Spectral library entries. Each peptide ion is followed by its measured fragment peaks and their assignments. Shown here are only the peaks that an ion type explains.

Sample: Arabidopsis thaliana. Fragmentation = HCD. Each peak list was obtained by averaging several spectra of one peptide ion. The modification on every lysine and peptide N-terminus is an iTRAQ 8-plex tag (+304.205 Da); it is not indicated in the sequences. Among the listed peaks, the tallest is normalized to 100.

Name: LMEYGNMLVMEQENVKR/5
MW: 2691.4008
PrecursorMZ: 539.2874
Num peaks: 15
102.054 12 immonium E
104.052 51 immonium M
136.075 88 immonium Y
175.119 25 y1
221.091 13 int YG
261.090 14 int ME
305.208 18 cleaved tag
335.133 15 int YGN
418.292 100 b1
549.333 33 b2
603.837 19 y7++
669.359 38 y8++
678.375 45 b3
718.893 20 y9++
1012.501 31 b6
Match confidence: 0.99

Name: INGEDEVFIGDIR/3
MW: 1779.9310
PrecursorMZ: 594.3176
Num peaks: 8
102.054 17 immonium E
175.118 47 y1
288.202 100 y2
305.209 14 cleaved tag
418.291 36 b1
720.402 15 y6
833.425 21 b5
962.465 18 b6
Match confidence: 0.99

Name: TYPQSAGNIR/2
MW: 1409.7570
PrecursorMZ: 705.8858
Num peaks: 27
136.076 13 immonium Y
158.092 18 y1-NH3
175.119 89 y1
198.123 11 int PQ-CO
216.098 7 int QS
226.118 57 int PQ
243.109 7 int AGN
271.176 13 y2-NH3
288.203 14 y2
295.140 18 int PQS-H2O
313.150 34 int PQS
330.140 12 int SAGN
384.188 12 int PQSA
385.217 16 y3-NH3
406.257 27 b1
459.267 13 y4
530.304 16 y5
541.326 16 a2
551.310 11 b2-H2O
555.252 20 int PQSAGN
569.320 26 b2
617.336 28 y6
728.372 9 y7-NH3
745.396 15 y7
825.423 21 y8-NH3
842.447 100 y8
1005.511 30 y9
Match confidence: 0.99

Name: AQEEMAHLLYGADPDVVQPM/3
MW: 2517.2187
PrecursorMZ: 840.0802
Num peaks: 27
101.071 7 immonium Q
104.052 6 immonium M
110.071 100 immonium H
136.075 7 immonium Y
150.058 14 y1
185.092 7 int DP-CO
213.086 39 int DP
221.090 4 int YG
223.154 4 int HL-CO
228.134 5 int VQ
247.110 94 y2
251.150 5 int HL
305.209 5 cleaved tag
312.154 14 int PDV
328.113 17 int DPD
357.157 12 y3-H2O
376.245 15 b1
407.155 8 int YGAD
427.182 5 int DPDV
504.303 9 b2
551.265 62 b7++
607.808 25 b8++
633.345 9 b3
664.351 10 b9++
762.389 21 b4
893.428 16 b5
964.468 29 b6
Match confidence: 0.99

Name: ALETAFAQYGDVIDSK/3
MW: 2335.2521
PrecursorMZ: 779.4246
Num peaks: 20
101.071 15 immonium Q
136.075 100 immonium Y
191.117 15 int AF-CO
200.103 15 int AQ
219.112 13 int AF
305.208 12 cleaved tag
336.119 26 int YGD
376.246 83 b1
451.314 22 y1
489.330 44 b2
538.346 36 y2
618.372 52 b3
653.371 27 y3
701.409 43 b4-H2O
762.462 13 a5
766.458 16 y4
772.446 28 b5-H2O
790.457 85 b5
937.527 36 b6
1008.563 20 b7
Match confidence: 0.99

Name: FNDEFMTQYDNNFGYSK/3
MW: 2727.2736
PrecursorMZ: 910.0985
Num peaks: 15
104.053 12 immonium M
136.075 56 immonium Y
230.114 14 int TQ
451.314 28 y1
452.279 35 b1
538.349 32 y2
566.320 21 b2
681.347 84 b3
701.414 11 y3
758.430 27 y4
782.393 18 a4
810.390 100 b4
929.463 23 a5
957.459 57 b5
1088.490 16 b6
Match confidence: 0.99